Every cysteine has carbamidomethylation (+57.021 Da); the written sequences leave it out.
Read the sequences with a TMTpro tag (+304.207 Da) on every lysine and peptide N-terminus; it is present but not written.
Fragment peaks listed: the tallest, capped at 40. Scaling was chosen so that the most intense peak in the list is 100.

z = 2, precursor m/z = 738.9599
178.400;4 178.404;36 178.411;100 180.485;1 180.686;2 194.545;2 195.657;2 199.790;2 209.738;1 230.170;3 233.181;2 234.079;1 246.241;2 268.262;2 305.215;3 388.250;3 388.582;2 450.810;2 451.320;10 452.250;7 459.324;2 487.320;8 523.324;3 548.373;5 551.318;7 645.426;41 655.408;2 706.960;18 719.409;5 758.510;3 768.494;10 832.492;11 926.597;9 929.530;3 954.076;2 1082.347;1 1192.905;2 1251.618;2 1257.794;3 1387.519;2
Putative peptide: M[+15.9949]VPALPPK
Posterior probability: 99%
Other possibilities: none
Modifications: oxidation on M1
Molecular formula: C56[13C]14H119N11[15N]4O16S
Calculated mass: 1475.9031 Da
Precursor error: +1.5 ppm
Intensity explained: 44%
Cleavages seen: 6 of 7
From protein: Sorting nexin-8 (SNX8, Q9Y5X2)
Residues: 128-135
Order taken from the database: P3-A4
Assignments: {"305.215": "whole tag", "451.320": "y1", "452.250": "b1", "487.320": "b2-CH4SO", "523.324": "a2", "548.373": "y2", "551.318": "b2", "645.426": "y3", "655.408": "b4-CH4SO", "706.960": "prec-CH4SO++", "719.409": "b4", "758.510": "y4", "768.494": "b5-CH4SO", "832.492": "b5", "926.597": "y6"}

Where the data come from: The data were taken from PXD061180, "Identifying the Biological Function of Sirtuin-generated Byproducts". The sample was taken from Homo sapiens. Protease for the digest: trypsin. The measurements used Orbitrap Fusion Lumos as the mass spectrometer and HCD for fragmentation.